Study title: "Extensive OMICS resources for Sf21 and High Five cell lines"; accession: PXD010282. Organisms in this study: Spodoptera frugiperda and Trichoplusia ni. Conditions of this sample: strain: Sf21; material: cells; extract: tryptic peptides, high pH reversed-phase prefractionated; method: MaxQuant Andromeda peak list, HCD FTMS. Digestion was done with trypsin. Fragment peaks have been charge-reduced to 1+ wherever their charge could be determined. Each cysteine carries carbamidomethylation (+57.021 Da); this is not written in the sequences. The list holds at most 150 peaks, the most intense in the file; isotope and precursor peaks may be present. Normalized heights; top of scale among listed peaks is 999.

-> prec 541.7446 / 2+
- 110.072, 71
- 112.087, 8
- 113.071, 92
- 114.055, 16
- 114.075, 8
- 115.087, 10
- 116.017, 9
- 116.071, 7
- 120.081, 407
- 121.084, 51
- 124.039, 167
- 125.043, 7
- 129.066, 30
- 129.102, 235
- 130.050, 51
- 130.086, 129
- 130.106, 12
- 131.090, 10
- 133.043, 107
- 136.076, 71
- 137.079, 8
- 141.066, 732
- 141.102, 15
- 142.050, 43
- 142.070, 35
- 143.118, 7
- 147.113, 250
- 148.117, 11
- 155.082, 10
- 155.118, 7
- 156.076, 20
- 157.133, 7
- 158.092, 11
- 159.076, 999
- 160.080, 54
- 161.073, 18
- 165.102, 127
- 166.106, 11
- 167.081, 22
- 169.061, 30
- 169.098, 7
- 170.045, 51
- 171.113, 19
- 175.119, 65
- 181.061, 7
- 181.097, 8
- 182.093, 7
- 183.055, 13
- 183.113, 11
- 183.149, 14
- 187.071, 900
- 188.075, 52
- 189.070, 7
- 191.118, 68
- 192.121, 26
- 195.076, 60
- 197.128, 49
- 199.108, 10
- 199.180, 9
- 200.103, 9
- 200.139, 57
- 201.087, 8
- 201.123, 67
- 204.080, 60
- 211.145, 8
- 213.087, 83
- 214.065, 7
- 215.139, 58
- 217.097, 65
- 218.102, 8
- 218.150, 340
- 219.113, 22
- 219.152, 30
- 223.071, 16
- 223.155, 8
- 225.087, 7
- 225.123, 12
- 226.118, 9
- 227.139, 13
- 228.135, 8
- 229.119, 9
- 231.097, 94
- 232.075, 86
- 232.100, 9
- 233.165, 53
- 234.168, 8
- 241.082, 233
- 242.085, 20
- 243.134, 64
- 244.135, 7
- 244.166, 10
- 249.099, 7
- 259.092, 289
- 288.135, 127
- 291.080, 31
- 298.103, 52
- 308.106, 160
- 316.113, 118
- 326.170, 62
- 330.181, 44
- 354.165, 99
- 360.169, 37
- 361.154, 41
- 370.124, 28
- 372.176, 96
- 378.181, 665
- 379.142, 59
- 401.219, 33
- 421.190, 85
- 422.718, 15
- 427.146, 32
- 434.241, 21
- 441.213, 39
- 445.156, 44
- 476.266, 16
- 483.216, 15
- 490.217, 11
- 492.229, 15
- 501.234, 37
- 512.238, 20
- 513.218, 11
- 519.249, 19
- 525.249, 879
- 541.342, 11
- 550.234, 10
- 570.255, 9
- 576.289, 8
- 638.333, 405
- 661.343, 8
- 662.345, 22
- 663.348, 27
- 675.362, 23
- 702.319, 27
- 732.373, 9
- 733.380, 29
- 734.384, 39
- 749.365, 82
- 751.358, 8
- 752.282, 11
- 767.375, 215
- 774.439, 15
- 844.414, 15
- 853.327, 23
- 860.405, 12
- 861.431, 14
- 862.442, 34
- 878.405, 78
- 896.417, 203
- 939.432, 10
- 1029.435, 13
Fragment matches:
| m/z | ion |
|---|---|
| 120.081 | immonium F |
| 121.084 | immonium F isotope |
| 129.102 | y(1)-H2O |
| 130.086 | y(1)-NH3 |
| 130.106 | y(1)-H2O isotope |
| 131.090 | y(1)-NH3 isotope |
| 133.043 | immonium C(cam) |
| 147.113 | y(1) |
| 148.117 | y(1) isotope |
| 159.076 | a(2) |
| 160.080 | a(2) isotope |
| 169.061 | b(2)-H2O |
| 187.071 | b(2) |
| 188.075 | b(2) isotope |
| 200.139 | y(2)-H2O |
| 201.123 | y(2)-NH3 |
| 204.080 | internal CA-CO |
| 215.139 | internal EI-CO |
| 218.150 | y(2) |
| 219.152 | y(2) isotope |
| 225.123 | internal EI-H2O |
| 231.097 | internal EE-CO |
| 232.075 | internal CA |
| 232.100 | internal EE-CO isotope |
| 241.082 | internal EE-H2O |
| 242.085 | internal EE-H2O isotope |
| 243.134 | internal EI |
| 244.135 | internal EI isotope |
| 259.092 | internal EE |
| 298.103 | b(3)-H2O |
| 308.106 | internal FC |
| 316.113 | b(3) |
| 354.165 | internal EEI-H2O |
| 360.169 | y(3)-H2O |
| 361.154 | y(3)-NH3 |
| 372.176 | internal EEI |
| 378.181 | y(3) |
| 379.142 | internal FCA |
| 421.190 | internal IFC |
| 427.146 | b(4)-H2O |
| 445.156 | b(4) |
| 492.229 | internal IFCA |
| 525.249 | y(4) |
| 550.234 | internal EIFC |
| 638.333 | y(5) |
| 749.365 | y(6)-H2O |
| 767.375 | y(6) |
| 878.405 | y(7)-H2O |
| 896.417 | y(7) |
Proposed sequence: GEEEIFCAK
Confidence: 99%
Modifications: only the fixed ones; Formula: C46H71N11O17S; Calculated monoisotopic mass: 1081.4750 Da; Share of listed intensity explained: 71%; Cleavages seen: 7 of 8; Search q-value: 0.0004; Precursor neutral mass: 1081.475 Da; Residues the ladder does not order: G1-E2